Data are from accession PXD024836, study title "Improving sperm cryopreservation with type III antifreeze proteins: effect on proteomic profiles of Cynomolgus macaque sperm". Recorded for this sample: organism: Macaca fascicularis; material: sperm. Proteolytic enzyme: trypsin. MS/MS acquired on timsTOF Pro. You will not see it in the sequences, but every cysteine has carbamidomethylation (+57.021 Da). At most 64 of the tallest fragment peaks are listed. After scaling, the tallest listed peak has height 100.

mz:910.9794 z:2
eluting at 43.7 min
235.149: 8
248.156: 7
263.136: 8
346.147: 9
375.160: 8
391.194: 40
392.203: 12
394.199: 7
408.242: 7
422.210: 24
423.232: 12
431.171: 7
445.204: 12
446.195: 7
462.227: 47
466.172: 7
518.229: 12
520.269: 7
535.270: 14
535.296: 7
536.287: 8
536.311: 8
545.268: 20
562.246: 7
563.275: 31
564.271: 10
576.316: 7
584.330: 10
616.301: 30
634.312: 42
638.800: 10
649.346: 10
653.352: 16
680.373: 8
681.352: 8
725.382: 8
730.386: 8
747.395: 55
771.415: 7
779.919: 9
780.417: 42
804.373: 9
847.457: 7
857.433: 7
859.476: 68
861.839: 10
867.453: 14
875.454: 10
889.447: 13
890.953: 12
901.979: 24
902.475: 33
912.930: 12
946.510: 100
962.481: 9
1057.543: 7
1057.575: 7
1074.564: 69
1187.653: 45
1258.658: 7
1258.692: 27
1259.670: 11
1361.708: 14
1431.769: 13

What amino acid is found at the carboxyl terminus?
That is lysine (K).

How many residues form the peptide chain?
17 residues long.

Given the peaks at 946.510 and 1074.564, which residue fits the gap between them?
Delta = 128.054; match: glutamine (Q) (residue mass 128.059).

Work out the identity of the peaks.
mz,ion
248.156,y(2) +TK
535.296,y(5) +LSS
649.346,y(6) +N
859.476,y(8) +PL
946.510,y(9) +S
1074.564,y(10) +Q
1187.653,y(11) +L
1258.692,y(12) +A
680.373,y(13)^2+ +T
779.919,y(15)^2+ +QA
263.136,b(2) +YV
391.194,b(3) +Q
462.227,b(4) +A
563.275,b(5) +T
634.312,b(6) +A
747.395,b(7) +L
875.454,b(8) +Q
962.481,b(9) +S
1057.543,y(10)-NH3
771.415,y(15)-NH3^2+
445.204,b(4)-NH3
545.268,b(5)-H2O
616.301,b(6)-H2O
857.433,b(8)-H2O
847.457,a(8)
901.979,precursor-H2O^2+
902.475,precursor-NH3^2+

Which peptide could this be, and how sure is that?
1. YVQATALQSPLNLSSTK (firm)

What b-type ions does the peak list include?
b2, b3, b4, b5, b6, b7, b8 and b9.

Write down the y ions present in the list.
y2, y5, y6, y8, y9, y10, y11, y12, y13 and y15.